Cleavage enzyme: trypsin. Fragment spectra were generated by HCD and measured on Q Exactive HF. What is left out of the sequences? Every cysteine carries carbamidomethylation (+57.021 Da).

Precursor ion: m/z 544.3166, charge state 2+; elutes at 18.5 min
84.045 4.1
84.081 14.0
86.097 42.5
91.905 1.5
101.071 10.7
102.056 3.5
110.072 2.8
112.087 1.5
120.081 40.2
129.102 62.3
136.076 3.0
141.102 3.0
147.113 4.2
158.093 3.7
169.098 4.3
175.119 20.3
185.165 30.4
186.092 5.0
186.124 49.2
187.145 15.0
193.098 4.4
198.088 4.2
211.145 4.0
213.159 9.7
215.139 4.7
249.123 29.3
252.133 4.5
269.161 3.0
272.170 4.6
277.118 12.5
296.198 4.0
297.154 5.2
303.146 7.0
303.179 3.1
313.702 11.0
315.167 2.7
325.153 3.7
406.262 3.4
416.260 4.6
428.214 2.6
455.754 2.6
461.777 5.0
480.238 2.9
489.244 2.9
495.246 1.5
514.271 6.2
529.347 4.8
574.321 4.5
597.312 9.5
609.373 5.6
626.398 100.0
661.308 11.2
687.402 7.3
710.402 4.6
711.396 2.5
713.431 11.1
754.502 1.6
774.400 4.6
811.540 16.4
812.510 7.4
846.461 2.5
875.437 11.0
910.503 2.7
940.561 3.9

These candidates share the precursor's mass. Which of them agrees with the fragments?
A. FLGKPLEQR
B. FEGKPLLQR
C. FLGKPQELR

Answer: B

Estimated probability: 0.99
Peak identities: {"imm E-H2O": 84.045, "imm K-NH3": 84.081, "imm L/I": 86.097, "imm Q": 101.071, "imm E": 102.056, "imm R-NH3": 112.087, "imm F": 120.081, "y1-NH3": 158.093, "y1": 175.119, "GK internal": 186.124, "PL internal": 211.145, "a2": 249.123, "b2": 277.118, "EGK-H2O internal": 297.154, "y2": 303.179, "y5++": 313.702, "EGK internal": 315.167, "y7++": 406.262, "y3": 416.260, "y8-H2O++": 461.777, "y4": 529.347, "y5-NH3": 609.373, "y5": 626.398, "y6": 754.502, "y8": 940.561}